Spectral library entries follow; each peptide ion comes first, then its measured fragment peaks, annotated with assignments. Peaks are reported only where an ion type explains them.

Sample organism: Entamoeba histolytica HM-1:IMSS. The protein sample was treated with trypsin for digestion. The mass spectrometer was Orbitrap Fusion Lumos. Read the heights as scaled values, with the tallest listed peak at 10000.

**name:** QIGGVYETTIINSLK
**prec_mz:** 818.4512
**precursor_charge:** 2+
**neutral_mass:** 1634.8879
171.113:4148 <int. IG>
197.129:6372 <int. TI-H2O>
201.124:907 <int. SL>
214.119:976 <int. GGV>
214.155:10000 <a2>
215.139:3447 <int. TI>
224.140:1429 <b2-H2O>
225.123:1798 <b2-NH3>
228.135:1549 <int. IN>
242.150:6006 <b2>
260.197:1949 <y2>
282.146:1837 <b3-NH3>
338.182:1066 <b4-H2O>
339.166:3857 <b4-NH3>
356.193:997 <b4>
438.232:2534 <b5-NH3>
461.273:2957 <y4>
574.355:3213 <y5>
687.437:1096 <y6>
788.488:1846 <y7>
809.447:3167 <precursor-H2O++>
809.946:4468 <precursor-H2O++ isotope>
889.536:4109 <y8>
1018.575:3975 <y9>
1044.536:1012 <b10-H2O>
1181.641:7368 <y10>
1337.731:1090 <y12>
1394.753:5747 <y13>
//
Confidence: 99%